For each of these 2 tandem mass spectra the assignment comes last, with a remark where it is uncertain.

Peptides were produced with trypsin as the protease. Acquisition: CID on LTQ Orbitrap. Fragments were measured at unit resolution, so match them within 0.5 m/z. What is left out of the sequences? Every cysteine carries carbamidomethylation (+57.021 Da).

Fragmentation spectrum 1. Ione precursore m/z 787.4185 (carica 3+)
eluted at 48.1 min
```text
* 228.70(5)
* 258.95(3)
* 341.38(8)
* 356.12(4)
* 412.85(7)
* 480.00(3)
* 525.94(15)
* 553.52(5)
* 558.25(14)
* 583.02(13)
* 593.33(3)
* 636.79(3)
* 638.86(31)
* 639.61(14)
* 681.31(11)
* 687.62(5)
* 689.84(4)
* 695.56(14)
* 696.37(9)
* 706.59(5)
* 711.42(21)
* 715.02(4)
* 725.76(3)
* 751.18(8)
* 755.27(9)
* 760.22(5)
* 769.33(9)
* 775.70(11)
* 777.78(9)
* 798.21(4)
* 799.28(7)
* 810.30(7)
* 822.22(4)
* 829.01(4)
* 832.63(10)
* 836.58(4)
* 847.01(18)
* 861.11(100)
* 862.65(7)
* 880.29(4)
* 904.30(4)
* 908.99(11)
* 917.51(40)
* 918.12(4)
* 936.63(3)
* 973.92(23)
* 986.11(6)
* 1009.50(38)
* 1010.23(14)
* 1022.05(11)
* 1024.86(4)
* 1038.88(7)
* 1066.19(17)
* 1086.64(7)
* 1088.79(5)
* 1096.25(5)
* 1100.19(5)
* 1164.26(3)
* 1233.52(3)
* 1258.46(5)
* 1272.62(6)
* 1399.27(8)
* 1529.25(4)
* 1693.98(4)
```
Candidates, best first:
- DIIAILGM[+15.9949]DELSEADKQLVNR as its M+1 isotope: 0.90
Chemical formula: C100H171N27O36S; Neutral mass: 2359.234 Da (M+1 peak); Residues whose order the peaks leave open: D1-I2, M8-E10, L11-R21
Labelled peaks: 636.79 y11^2+ | 711.42 y19^3+ | 832.63 y14^2+ | 861.11 y15^2+ | 917.51 y16^2+ | 973.92 y17^2+ | 1009.50 y18^2+ | 1066.19 y19^2+ | 1272.62 y11

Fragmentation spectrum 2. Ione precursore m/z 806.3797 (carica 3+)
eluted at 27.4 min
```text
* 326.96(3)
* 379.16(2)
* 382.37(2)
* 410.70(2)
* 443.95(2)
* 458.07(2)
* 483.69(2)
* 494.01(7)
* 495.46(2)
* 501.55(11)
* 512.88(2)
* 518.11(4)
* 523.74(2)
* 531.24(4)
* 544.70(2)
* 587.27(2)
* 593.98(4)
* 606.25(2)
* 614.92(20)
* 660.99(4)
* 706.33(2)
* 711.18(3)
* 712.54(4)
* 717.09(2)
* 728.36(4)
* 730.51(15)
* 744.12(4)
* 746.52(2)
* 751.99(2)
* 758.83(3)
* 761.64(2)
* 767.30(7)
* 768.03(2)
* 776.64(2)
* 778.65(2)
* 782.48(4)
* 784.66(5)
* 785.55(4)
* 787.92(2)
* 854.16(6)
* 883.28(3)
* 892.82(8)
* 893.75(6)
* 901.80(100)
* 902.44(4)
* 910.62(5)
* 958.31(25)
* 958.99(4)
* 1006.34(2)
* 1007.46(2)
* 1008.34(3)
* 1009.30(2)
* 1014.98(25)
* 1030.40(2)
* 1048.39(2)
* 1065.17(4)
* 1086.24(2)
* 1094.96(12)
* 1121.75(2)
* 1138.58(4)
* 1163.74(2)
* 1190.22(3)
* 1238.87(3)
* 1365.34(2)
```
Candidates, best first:
- DICLIPSSAHGTNPATANM[+31.9898]AGMR: 0.45
- DICLIPSSAHGTNPATANMAGM[+31.9898]R: 0.40
- anything else: 0.15
Positional isomers that this scan does not fully resolve.
Neutral mass: 2416.117 Da
Labelled peaks (top candidate): 712.54 b6 | 730.51 y21^3+ | 782.48 y7 | 901.80 y18^2+ | 958.31 y19^2+ | 1014.98 y20^2+ | 1094.96 y21^2+